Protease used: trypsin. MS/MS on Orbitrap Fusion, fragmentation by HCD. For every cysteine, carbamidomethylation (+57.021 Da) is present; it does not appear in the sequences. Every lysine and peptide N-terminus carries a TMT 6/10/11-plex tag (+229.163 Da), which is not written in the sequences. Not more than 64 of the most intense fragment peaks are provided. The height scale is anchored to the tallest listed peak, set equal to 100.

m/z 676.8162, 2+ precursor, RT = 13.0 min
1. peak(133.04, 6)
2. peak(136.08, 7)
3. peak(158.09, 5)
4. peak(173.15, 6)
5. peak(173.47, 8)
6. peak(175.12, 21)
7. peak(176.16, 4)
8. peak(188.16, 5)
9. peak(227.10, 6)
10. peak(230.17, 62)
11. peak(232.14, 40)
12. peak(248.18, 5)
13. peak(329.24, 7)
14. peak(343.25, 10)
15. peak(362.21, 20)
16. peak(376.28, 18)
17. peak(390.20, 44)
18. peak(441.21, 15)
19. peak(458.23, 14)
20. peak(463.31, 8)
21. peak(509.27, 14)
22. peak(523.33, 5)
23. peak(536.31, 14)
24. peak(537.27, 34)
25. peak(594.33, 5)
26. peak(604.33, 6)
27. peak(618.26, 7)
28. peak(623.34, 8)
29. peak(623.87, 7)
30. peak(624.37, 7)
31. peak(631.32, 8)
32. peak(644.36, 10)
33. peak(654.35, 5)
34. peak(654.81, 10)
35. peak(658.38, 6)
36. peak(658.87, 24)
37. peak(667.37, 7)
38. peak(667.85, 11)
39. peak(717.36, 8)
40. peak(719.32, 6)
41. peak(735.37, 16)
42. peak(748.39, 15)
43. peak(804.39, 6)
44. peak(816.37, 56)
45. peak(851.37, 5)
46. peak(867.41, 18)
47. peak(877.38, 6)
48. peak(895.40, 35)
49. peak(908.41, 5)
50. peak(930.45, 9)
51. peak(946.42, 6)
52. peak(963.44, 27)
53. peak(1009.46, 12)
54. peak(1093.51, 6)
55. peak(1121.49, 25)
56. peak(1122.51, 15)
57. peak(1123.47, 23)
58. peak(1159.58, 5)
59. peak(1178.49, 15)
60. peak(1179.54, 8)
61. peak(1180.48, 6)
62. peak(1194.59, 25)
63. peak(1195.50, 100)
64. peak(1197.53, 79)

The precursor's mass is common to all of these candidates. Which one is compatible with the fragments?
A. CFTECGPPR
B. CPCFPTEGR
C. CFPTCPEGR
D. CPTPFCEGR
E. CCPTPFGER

Answer: C

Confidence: 99%
Fragment annotation: tag ion (230.17) | y7 (816.37) | b1 (390.20) | y2 (232.14) | b5 (895.40) | b2 (537.27) | y8 (963.44) | b7 (1121.49) | y1 (175.12) | a1 (362.21) | a5 (867.41) | b4 (735.37) | y4-NH3 (441.21) | a2 (509.27) | y4 (458.23) | b4-H2O (717.36) | y5 (618.26) | b5-H2O (877.38) | y6 (719.32) | immonium C(cam) (133.04) | y8-NH3 (946.42) | y1-NH3 (158.09)